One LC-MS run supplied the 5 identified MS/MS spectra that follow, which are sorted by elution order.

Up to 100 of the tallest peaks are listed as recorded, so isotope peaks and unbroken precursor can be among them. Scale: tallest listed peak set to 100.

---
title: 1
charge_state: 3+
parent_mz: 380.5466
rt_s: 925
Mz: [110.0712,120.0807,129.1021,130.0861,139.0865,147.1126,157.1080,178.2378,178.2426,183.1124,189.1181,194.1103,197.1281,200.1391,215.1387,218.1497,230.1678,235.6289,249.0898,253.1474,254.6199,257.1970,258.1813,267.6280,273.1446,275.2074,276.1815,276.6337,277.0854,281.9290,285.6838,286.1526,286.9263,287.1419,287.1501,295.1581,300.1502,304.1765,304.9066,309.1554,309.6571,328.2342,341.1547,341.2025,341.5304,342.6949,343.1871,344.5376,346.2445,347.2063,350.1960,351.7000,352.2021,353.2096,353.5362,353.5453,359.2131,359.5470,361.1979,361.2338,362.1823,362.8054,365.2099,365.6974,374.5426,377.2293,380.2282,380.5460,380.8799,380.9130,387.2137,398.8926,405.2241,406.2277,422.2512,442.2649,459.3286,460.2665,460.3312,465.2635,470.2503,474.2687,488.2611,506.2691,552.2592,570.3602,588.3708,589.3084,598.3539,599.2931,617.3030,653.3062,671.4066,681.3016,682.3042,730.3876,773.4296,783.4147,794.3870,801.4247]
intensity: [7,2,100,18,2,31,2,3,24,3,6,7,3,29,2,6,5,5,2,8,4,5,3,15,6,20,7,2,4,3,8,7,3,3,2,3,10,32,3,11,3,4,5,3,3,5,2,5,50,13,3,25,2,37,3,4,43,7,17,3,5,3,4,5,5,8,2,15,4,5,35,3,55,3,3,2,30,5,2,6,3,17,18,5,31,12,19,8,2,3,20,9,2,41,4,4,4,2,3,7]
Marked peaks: 120.0807: imm. F | 129.1021: y1-H2O | 130.0861: y1-NH3 | 147.1126: y1 | 194.1103: b3-H2O²⁺ | 200.1391: internal-AK | 230.1678: y4²⁺ | 249.0898: internal-TM[Oxidation] | 257.1970: y2-H2O | 258.1813: y2-NH3 | 267.6280: b4-H2O²⁺ | 275.2074: y2 | 276.1815: a2 | 276.6337: b4²⁺ | 277.0854: internal-M[Oxidation]E | 285.6838: y5-H2O²⁺ | 287.1501: b2-NH3 | 304.1765: b2 | 328.2342: y3-H2O | 341.1547: b5²⁺ | 346.2445: y3 | 359.2131: precursor-CH4SO³⁺ | 359.5470: precursor-CH4SO³⁺+i | 374.5426: precursor-H2O³⁺ | 377.2293: a3 | 380.5460: precursor³⁺ | 380.8799: precursor³⁺+i | 387.2137: b3-H2O | 405.2241: b3 | 406.2277: b3+i | 442.2649: internal-ELAK | 459.3286: y4 | 460.3312: y4+i | 488.2611: b8-H2O²⁺ | 552.2592: b4 | 570.3602: y5-H2O | 588.3708: y5 | 617.3030: b5-CH4SO | 653.3062: a5 | 671.4066: y6-CH4SO | 681.3016: b5 | 682.3042: b5+i | 730.3876: b6-CH4SO | 794.3870: b6 | 801.4247: b7-CH4SO
Peptide: RFTM[Oxidation]ELAKK
Estimated confidence: 99%
Chemical formula: C50H86N14O14S; Bond coverage: 7 of 8; Order not shown by the fragments: R1-F2

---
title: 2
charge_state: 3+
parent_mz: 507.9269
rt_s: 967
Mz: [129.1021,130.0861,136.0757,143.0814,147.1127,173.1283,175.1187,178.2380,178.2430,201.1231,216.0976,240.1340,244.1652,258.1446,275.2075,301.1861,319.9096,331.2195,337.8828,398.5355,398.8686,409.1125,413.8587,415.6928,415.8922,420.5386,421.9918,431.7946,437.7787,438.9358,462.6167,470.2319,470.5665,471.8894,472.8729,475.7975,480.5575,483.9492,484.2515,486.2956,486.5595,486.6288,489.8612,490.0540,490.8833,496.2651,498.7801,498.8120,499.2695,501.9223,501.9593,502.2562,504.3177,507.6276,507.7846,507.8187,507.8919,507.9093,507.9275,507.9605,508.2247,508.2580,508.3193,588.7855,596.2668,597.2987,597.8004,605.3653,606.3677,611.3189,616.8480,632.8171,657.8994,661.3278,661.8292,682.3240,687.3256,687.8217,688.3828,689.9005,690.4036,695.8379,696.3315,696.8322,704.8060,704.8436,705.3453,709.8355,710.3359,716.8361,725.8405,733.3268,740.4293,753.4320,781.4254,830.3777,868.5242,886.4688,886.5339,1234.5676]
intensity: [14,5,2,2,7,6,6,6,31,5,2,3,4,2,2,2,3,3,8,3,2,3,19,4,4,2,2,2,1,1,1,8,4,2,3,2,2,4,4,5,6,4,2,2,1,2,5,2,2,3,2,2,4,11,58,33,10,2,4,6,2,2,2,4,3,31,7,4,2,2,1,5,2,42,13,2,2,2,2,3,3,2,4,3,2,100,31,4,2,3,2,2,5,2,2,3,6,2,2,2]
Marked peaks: 136.0757: imm. Y | 173.1283: a2 | 175.1187: y1 | 201.1231: b2 | 216.0976: internal-SGA | 240.1340: b3-H2O | 258.1446: b3 | 331.2195: y2 | 470.2319: y12³⁺ | 470.5665: y12³⁺+i | 484.2515: y7²⁺ | 501.9223: precursor-H2O³⁺ | 502.2562: precursor-H2O³⁺+i | 507.9275: precursor³⁺ | 508.2580: precursor³⁺+i | 588.7855: y9-NH3²⁺ | 597.2987: y9²⁺ | 597.8004: y9²⁺+i | 632.8171: y10²⁺ | 661.3278: y11²⁺ | 661.8292: y11²⁺+i | 695.8379: y12-H2O²⁺ | 696.3315: y12-NH3²⁺ | 696.8322: y12-NH3²⁺+i | 704.8436: y12²⁺ | 705.3453: y12²⁺+i
Peptide: ISGAPEKYESERR
Estimated confidence: 99%
Chemical formula: C64H104N20O23; Bond coverage: 7 of 12; Protein's organism: Homo sapiens; Order not shown by the fragments: P5-E6, K7-E11

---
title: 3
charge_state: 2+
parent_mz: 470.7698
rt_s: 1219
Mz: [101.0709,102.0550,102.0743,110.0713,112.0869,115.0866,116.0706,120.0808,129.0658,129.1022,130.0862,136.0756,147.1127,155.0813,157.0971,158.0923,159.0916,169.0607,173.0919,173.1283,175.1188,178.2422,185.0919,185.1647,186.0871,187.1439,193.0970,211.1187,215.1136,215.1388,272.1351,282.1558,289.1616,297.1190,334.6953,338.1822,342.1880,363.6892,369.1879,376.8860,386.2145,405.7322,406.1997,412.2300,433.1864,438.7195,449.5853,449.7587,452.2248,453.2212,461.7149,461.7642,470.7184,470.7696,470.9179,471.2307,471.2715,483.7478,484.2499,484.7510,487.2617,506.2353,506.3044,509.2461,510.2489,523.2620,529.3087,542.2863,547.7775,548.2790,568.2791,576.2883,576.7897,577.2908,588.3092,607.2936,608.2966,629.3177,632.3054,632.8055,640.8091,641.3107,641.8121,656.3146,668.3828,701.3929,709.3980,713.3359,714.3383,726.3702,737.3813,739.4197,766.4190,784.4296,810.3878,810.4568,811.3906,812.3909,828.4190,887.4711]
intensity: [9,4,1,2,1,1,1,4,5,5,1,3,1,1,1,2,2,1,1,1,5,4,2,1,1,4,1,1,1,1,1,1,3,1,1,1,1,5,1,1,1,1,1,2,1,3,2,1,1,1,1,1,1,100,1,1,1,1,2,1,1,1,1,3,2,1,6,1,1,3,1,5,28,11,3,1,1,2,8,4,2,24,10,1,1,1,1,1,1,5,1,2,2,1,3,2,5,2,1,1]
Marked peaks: 112.0869: imm. R-NH3 | 157.0971: a2 | 158.0923: y1-NH3 | 175.1188: y1 | 185.0919: b2 | 215.1136: y2-NH3 | 334.6953: y6-NH3²⁺ | 405.7322: y8-NH3²⁺ | 412.2300: b4 | 461.7642: precursor-H2O²⁺ | 470.7696: precursor²⁺ | 471.2715: precursor²⁺+i | 529.3087: y5 | 668.3828: y6-NH3 | 709.3980: b7 | 739.4197: y7-NH3 | 766.4190: b8 | 810.4568: y8-NH3
Peptide: [Acetyl]-AAARPSLGR
Estimated confidence: 90%
Chemical formula: C39H69N15O12; Bond coverage: 4 of 8; Protein's organism: Homo sapiens; Order not shown by the fragments: A1-A2, A3-R4, P5-L7

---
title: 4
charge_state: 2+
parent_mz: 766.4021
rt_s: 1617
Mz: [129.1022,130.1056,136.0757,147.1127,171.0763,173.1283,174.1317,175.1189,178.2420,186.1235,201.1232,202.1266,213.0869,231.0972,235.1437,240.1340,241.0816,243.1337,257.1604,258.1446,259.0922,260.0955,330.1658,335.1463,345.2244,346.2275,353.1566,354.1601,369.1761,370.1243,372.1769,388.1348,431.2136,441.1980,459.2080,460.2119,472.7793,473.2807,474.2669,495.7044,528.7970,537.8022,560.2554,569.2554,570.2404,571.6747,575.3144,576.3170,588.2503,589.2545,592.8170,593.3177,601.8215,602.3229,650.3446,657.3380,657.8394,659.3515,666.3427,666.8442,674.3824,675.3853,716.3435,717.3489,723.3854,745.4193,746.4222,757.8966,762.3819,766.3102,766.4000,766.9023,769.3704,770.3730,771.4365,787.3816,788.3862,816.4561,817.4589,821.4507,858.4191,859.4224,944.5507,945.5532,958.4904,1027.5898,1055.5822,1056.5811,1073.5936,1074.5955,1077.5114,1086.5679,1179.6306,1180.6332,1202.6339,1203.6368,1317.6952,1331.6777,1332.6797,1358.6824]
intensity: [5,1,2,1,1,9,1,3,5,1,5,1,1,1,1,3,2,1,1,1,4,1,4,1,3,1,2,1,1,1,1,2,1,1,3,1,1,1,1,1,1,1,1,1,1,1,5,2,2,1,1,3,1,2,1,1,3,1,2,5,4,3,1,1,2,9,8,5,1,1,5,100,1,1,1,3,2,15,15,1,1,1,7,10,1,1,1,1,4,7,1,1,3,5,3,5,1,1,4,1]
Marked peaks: 173.1283: a2 | 174.1317: a2+i | 175.1189: y1 | 201.1232: b2 | 202.1266: b2+i | 213.0869: internal-TE-H2O | 231.0972: internal-TE | 240.1340: internal-EK-H2O | 241.0816: internal-EE-H2O | 243.1337: internal-LE | 257.1604: y2-NH3 | 258.1446: internal-EK | 259.0922: internal-EE | 260.0955: internal-EE+i | 330.1658: b3 | 345.2244: y3 | 346.2275: y3+i | 370.1243: internal-EEE-H2O | 372.1769: internal-LEE | 388.1348: internal-EEE | 431.2136: a4 | 441.1980: b4-H2O | 459.2080: b4 | 460.2119: b4+i | 472.7793: y9²⁺ | 474.2669: y4 | 560.2554: a5 | 570.2404: b5-H2O | 575.3144: y5 | 576.3170: y5+i | 588.2503: b5 | 589.2545: b5+i | 592.8170: y11-H2O²⁺ | 601.8215: y11²⁺ | 657.3380: y12-H2O²⁺ | 666.3427: y12²⁺ | 674.3824: y6 | 675.3853: y6+i | 716.3435: b6 | 745.4193: y7 | 746.4222: y7+i | 766.4000: precursor²⁺ | 769.3704: b7-H2O | 770.3730: b7-H2O+i | 787.3816: b7 | 788.3862: b7+i | 816.4561: y8 | 817.4589: y8+i | 858.4191: b8 | 859.4224: b8+i | 944.5507: y9 | 1055.5822: y10-H2O | 1056.5811: y10-H2O+i | 1073.5936: y10 | 1202.6339: y11 | 1331.6777: y12
Peptide: SLEEEKAAVTEAVR
Estimated confidence: 99%
Chemical formula: C64H110N18O25; Bond coverage: 11 of 13; Protein's organism: Homo sapiens; Order not shown by the fragments: S1-L2, A12-V13

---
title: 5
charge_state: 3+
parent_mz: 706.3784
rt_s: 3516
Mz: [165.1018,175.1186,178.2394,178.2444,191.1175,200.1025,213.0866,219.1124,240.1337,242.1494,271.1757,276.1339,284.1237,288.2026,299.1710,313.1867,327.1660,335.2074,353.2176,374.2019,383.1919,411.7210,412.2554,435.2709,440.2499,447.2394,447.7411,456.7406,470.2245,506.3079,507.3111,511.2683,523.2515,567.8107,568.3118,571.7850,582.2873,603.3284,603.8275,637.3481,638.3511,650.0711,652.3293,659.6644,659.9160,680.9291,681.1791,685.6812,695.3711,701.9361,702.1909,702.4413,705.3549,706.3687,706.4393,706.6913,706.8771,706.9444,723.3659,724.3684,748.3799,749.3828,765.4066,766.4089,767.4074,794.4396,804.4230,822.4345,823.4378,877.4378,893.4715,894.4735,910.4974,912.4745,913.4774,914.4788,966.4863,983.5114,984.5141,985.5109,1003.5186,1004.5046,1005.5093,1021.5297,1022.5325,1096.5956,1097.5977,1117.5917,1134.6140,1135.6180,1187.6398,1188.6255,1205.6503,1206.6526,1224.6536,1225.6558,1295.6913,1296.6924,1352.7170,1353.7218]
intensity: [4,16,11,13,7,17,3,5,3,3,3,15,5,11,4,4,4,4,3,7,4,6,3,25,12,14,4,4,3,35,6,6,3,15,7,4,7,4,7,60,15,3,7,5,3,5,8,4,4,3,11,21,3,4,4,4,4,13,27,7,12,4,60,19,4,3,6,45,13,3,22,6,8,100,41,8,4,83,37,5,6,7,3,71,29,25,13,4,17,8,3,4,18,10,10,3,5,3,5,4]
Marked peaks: 175.1186: y1 | 191.1175: internal-AF-CO | 200.1025: internal-AQ | 213.0866: internal-PD | 219.1124: internal-AF | 240.1337: b2 | 242.1494: internal-QL | 271.1757: y2-NH3 | 276.1339: internal-FQ | 284.1237: internal-PDA | 288.2026: y2 | 299.1710: internal-VAQ | 313.1867: internal-AQL | 335.2074: b3-H2O | 353.2176: b3 | 383.1919: internal-PDAV | 411.7210: b8²⁺ | 412.2554: a4 | 435.2709: y3 | 440.2499: b4 | 447.2394: b9²⁺ | 447.7411: b9²⁺+i | 456.7406: y7²⁺ | 506.3079: y4 | 507.3111: y4+i | 511.2683: b10²⁺ | 567.8107: b11²⁺ | 568.3118: b11²⁺+i | 582.2873: internal-PDAVAQ | 603.3284: b12²⁺ | 637.3481: y5 | 638.3511: y5+i | 652.3293: b6 | 695.3711: a7 | 723.3659: b7 | 724.3684: b7+i | 748.3799: y6-NH3 | 749.3828: y6-NH3+i | 765.4066: y6 | 766.4089: y6+i | 767.4074: y6+2i | 794.4396: a8 | 804.4230: b8-H2O | 822.4345: b8 | 823.4378: b8+i | 893.4715: b9 | 894.4735: b9+i | 912.4745: y7 | 913.4774: y7+i | 914.4788: y7+2i | 966.4863: y8-NH3 | 983.5114: y8 | 984.5141: y8+i | 985.5109: y8+2i | 1003.5186: b10-H2O | 1004.5046: b10-NH3 | 1005.5093: b10-NH3+i | 1021.5297: b10 | 1022.5325: b10+i | 1096.5956: y9 | 1097.5977: y9+i | 1117.5917: b11-NH3 | 1134.6140: b11 | 1135.6180: b11+i | 1187.6398: b12-H2O | 1188.6255: b12-NH3 | 1205.6503: b12 | 1206.6526: b12+i | 1224.6536: y10 | 1225.6558: y10+i | 1295.6913: y11 | 1296.6924: y11+i | 1352.7170: b13 | 1353.7218: b13+i
Peptide: [Gln->pyro-Glu]-QKLSPDAVAQLAFQMAFLR
Estimated confidence: 99%
Chemical formula: C97H153N25O26S; Bond coverage: 16 of 18; Protein's organism: Homo sapiens; Order not shown by the fragments: Q1-K2, P5-D6

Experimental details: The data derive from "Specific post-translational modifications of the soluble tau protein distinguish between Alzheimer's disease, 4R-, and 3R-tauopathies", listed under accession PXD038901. The sample was sourced from Homo sapiens. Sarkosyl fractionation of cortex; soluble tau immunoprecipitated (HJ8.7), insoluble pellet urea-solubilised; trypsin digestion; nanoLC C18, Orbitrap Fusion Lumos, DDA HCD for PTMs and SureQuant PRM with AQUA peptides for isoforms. Proteins were subjected to digestion with trypsin. Instrument used: Orbitrap Fusion Lumos. Fragmentation used: HCD.